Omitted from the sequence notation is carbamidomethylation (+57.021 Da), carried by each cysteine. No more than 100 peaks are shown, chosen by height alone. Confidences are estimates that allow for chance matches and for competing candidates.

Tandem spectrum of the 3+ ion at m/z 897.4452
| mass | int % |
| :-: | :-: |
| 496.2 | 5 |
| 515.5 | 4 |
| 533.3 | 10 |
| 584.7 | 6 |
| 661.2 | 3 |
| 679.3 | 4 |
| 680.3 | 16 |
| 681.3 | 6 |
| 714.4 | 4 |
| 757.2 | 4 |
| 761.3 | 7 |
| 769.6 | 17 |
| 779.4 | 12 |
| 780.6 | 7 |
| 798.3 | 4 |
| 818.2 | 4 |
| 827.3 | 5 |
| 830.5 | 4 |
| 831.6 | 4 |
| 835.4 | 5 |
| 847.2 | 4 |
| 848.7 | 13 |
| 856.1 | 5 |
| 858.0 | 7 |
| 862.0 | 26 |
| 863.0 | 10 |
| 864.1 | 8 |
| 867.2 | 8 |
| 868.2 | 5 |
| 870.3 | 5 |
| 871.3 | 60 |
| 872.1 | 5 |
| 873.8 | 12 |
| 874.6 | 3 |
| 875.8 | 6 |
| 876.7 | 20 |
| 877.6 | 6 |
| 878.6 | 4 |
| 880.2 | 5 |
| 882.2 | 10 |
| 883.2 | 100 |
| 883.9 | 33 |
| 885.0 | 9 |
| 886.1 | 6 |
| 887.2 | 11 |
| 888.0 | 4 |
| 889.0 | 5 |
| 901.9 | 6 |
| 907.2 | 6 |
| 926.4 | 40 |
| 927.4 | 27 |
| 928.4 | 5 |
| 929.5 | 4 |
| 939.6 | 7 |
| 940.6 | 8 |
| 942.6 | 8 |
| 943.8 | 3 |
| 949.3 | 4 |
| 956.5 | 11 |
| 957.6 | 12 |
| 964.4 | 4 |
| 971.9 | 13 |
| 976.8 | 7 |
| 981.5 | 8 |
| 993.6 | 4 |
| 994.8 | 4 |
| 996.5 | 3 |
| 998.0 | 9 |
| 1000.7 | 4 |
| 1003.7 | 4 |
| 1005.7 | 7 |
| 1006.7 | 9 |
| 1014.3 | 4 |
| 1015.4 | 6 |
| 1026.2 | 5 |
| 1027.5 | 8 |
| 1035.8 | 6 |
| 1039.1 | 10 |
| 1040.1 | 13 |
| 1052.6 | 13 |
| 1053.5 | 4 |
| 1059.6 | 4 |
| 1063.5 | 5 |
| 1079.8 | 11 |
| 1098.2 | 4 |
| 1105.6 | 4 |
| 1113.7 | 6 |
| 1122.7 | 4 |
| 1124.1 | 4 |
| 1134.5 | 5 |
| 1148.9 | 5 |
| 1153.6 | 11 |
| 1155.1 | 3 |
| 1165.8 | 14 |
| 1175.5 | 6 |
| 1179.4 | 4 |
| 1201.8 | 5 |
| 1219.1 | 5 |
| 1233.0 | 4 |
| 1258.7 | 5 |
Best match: IPGDLPAFQILENENIFVM[+15.9949]DQDR
Confidence: 99%
Modifications: oxidation on M19
Formula: C119H184N30O39S
Calculated mass: 2689.3058 Da
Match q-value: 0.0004
Observed mass: 2689.314 Da
Order not shown by the fragments: I1-Q9, E12-E14, N15-I16, D20-R23
Assigned peaks: y4 at 533.3 | y5 at 680.3 | y6 at 779.4 | y7 at 926.4 | y9 at 1153.6 | y14^2 at 876.7 | b9 at 939.6 | b10 at 1052.6 | b11 at 1165.8 | b14^2 at 769.6 | b16^2 at 883.2 | b17^2 at 956.5 | b19^2 at 1079.8 | y5 13C at 681.3 | y6 13C at 780.6 | y7 13C at 927.4 | b10 13C at 1053.5

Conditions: The sample analysed here came from Eubacterium limosum. Experimental condition: strain: ATCC 8486; material: cells; medium: defined medium with 50 mM proline betaine; treatment: growth substrate proline betaine. Proteins were subjected to digestion with trypsin. Note that the instrument was Orbitrap Fusion. Fragment tolerance: 0.5 m/z.